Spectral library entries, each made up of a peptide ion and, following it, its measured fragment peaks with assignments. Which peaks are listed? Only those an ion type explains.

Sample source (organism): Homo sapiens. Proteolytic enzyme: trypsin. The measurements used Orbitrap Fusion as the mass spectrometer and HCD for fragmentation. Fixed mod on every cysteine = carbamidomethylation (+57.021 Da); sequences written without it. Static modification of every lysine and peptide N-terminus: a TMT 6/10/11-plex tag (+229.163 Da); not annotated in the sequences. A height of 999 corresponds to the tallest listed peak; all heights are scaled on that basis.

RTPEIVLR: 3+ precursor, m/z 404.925
102.055	577	immonium E
158.092	141	y1-NH3
175.119	623	y1
193.639	144	b1 2+
230.170	999	cleaved tag
271.177	158	y2-NH3
288.203	219	y2
357.211	439	b4 2+
387.271	532	y3
398.923	102	parent-H2O 3+
413.753	240	b5 2+
463.286	293	b6 2+
470.292	634	b2-NH3
500.356	506	y4
611.387	198	y5-H2O
629.398	201	y5
696.389	265	b4-NH3
713.409	71	b4
726.452	341	y6
826.500	109	b5
827.501	128	y7
Probability: 99%

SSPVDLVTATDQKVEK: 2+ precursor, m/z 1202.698
230.170	352	cleaved tag
317.202	131	b1
376.239	60	a2
376.275	186	y1
404.234	295	b2
505.319	133	y2
572.360	88	a4
600.356	133	b4
604.388	74	y3
715.383	999	b5
739.437	75	y9 2+
788.966	39	y10 2+
828.468	292	b6
845.511	157	y11 2+
901.008	112	b13 2+
927.536	384	b7
950.539	58	b14 2+
951.046	87	b14 2+ M+1
961.641	90	y4
1001.084	207	y14 2+
1010.570	45	b8-H2O
1015.069	172	b15 2+
1028.581	117	b8
1044.601	122	y15 2+
1072.686	90	y5-NH3
1089.703	438	y5
1099.618	62	b9
1187.700	51	y6-NH3
1193.693	490	parent-H2O 2+
1204.729	116	y6
1305.779	195	y7
1315.693	320	b11
1376.815	239	y8
1443.757	38	b12
1477.864	446	y9
1576.927	204	y10
1690.016	417	y11
1801.001	46	b13
1805.048	138	y12
Probability: 99%

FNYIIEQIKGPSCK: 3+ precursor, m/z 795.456
136.076	78	immonium Y
230.170	999	cleaved tag
349.244	68	a1
376.276	324	y1
377.239	201	b1
491.282	210	b2
536.308	79	y2
567.839	290	y6 2+
624.383	94	y7 2+
624.884	101	y7 2+ M+1
626.349	137	a3
654.346	359	b3
688.410	198	y8 2+
720.391	321	y4
739.433	72	a4
752.935	201	y9 2+
767.431	408	b4
777.414	936	y5
789.458	110	parent-H2O 3+
789.788	361	parent-NH3 3+
804.483	543	b9 2+
809.474	338	y10 2+
832.995	233	b10 2+
866.019	133	y11 2+
866.518	193	y11 2+ M+1
880.515	308	b5
947.550	86	y12 2+
948.048	156	y12 2+ M+1
1004.570	242	y13 2+
1009.555	367	b6
1134.672	264	y6
1137.616	232	b7
1247.757	68	y7
1250.705	131	b8
1504.855	72	y9
Probability: 99%

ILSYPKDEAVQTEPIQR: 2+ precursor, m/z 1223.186
175.119	469	y1
230.170	999	cleaved tag
315.258	370	a1
343.254	605	b1
456.337	612	b2
513.314	835	y4
515.376	124	a3
543.369	668	b3
678.439	227	a4
688.422	315	b4-H2O
706.434	523	b4
787.967	140	b10 2+
870.479	562	y13 2+
871.470	346	y7
952.011	240	y14 2+
952.510	325	y8-H2O
995.529	262	y15 2+
1015.562	175	b14 2+
1041.569	235	y9
1052.064	207	y16 2+
1052.567	318	y16 2+ M+1
1136.130	179	b16 2+
1160.753	123	b6
1170.611	975	y10
1214.186	315	parent-H2O 2+
1214.682	516	parent-NH3 2+
1275.767	479	b7
1285.643	129	y11
1404.820	153	b8
1574.911	129	b10
1739.951	913	y13
1903.012	117	y14
1933.050	160	b13
1990.030	269	y15
Probability: 99%

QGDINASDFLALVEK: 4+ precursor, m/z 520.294
120.081	318	immonium F
230.170	113	cleaved tag
350.133	57	int(SDF)
376.275	999	y1
487.307	49	y2-H2O
505.319	611	y2
530.277	477	b3
604.387	315	y3
643.362	182	b4
717.473	124	y4
757.403	152	b5
788.507	98	y5
1013.473	77	b8-NH3
1030.501	225	b8
1177.565	82	b9
Probability: 99%